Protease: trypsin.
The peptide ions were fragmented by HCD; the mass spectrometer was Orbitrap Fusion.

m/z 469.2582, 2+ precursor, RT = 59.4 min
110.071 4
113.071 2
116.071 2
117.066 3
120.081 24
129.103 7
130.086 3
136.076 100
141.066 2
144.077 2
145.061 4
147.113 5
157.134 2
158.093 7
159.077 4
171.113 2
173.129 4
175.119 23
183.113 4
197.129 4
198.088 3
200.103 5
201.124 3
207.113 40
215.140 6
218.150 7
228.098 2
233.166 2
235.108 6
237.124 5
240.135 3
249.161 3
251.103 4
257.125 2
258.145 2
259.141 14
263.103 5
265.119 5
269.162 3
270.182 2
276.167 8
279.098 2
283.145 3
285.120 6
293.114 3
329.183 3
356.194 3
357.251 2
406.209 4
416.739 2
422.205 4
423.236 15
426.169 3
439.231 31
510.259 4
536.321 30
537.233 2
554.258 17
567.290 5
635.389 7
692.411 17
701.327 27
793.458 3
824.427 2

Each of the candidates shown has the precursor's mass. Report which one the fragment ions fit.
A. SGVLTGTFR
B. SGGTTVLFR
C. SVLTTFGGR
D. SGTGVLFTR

D, sequence SGTGVLFTR. Count of matched b and y ions: 4 for A, 4 for B, 1 for C and 8 for D.

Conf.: 0.99
Peak labels: 175.119 (y1), 276.167 (y2), 423.236 (y3), 536.321 (y4), 635.389 (y5), 692.411 (y6), 793.458 (y7), 145.061 (b2), 158.093 (y1-NH3), 259.141 (y2-NH3), 406.209 (y3-NH3), 416.739 (y8-H2O²⁺), 228.098 (b3-H2O), 285.120 (b4-H2O), 117.066 (a2), 240.135 (internal TGV-H2O), 258.145 (internal TGV), 270.182 (internal GVL), 120.081 (F immonium)